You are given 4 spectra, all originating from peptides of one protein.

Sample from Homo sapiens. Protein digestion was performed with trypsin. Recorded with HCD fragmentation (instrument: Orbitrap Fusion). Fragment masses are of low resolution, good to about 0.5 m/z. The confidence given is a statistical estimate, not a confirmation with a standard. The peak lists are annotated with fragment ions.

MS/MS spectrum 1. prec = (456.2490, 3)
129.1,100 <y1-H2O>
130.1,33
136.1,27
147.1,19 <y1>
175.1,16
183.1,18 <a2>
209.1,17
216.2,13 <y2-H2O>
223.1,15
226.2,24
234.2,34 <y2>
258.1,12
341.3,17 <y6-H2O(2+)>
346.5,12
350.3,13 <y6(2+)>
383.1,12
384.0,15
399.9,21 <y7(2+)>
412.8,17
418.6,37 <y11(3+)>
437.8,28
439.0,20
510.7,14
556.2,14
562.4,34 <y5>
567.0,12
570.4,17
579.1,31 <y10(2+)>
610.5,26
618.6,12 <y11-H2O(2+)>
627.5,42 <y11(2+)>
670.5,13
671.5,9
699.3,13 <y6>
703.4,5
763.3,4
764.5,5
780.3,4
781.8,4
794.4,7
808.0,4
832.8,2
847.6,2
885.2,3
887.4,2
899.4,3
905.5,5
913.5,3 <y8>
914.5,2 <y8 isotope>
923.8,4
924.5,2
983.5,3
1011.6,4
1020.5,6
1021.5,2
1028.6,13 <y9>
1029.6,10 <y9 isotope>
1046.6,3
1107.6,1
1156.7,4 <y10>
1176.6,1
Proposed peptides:
1. LPKDDVHAKESK (prob. 99%)

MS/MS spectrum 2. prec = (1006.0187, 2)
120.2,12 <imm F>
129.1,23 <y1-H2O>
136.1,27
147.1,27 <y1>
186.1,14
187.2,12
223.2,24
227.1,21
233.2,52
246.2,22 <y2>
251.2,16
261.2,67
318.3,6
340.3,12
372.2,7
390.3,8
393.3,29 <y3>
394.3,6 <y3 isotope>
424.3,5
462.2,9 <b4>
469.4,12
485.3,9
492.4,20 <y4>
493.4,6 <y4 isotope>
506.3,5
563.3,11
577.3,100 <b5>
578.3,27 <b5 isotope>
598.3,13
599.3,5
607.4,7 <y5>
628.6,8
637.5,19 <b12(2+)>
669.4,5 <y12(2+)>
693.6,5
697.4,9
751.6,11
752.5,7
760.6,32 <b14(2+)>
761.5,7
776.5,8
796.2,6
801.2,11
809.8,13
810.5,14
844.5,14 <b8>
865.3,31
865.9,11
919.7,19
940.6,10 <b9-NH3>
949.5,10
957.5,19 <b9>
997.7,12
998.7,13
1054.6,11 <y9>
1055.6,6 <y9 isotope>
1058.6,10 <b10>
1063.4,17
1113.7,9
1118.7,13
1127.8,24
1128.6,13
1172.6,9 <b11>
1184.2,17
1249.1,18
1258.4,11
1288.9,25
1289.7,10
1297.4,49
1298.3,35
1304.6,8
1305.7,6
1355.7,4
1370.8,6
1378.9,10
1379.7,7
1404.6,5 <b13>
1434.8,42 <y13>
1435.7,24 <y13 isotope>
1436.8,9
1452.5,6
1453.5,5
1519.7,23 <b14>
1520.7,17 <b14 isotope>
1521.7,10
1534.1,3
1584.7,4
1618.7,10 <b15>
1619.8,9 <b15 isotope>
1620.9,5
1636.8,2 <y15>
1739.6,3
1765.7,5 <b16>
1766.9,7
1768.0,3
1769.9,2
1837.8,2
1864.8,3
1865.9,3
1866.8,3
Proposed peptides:
1. AFRSDPGLLTNTMDVFVK (prob. 99%)

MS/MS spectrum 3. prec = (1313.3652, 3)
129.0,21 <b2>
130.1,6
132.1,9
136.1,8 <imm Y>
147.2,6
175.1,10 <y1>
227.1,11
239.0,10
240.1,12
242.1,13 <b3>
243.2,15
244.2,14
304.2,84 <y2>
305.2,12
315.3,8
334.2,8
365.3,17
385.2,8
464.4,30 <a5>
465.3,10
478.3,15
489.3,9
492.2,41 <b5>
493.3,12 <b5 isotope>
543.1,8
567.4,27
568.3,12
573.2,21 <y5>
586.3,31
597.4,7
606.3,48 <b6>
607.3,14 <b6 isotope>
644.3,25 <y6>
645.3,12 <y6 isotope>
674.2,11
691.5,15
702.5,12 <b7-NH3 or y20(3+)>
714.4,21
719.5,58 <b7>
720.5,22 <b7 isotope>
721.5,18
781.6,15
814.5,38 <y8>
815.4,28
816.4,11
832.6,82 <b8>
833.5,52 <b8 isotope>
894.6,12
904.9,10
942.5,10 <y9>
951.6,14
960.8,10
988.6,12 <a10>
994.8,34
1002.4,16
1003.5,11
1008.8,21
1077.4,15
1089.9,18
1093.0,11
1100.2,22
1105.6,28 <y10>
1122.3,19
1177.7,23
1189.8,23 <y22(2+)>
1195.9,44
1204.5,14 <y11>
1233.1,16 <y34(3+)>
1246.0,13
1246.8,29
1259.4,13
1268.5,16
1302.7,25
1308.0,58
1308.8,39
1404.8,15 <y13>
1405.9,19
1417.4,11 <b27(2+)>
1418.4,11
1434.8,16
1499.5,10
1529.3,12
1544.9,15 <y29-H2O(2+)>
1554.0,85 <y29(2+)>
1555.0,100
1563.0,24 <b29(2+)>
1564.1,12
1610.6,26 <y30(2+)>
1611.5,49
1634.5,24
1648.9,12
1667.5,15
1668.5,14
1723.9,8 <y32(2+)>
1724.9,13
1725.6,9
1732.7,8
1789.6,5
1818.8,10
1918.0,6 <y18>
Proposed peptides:
1. AGLLHNILPSQSTDLHHSVGTELLSLVYKGIAPGDER (prob. 99%)

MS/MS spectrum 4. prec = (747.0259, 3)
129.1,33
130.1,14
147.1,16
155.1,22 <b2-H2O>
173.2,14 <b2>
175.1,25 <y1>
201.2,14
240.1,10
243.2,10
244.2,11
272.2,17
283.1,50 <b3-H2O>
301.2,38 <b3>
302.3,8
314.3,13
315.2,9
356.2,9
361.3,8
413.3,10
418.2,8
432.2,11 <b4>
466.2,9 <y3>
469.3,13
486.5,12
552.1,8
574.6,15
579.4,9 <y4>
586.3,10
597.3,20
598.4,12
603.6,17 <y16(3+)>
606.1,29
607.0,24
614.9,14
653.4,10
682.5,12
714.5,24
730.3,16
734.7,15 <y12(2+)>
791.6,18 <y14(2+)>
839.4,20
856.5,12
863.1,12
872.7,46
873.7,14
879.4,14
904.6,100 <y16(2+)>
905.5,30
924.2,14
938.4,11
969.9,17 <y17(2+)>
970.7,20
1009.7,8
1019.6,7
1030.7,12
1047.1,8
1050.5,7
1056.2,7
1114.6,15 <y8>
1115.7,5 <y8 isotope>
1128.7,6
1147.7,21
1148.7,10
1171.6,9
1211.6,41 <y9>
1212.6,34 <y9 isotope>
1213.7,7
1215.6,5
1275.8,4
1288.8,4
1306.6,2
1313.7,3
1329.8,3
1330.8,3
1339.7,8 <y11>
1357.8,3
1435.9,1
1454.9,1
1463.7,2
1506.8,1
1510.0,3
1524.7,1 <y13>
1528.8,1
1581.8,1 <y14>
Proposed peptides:
1. ATQMPEGGQGAPPM[+15.9949]YQLYKR (prob. 99%)

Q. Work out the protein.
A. DNA-dependent protein kinase catalytic subunit (PRKDC, P78527).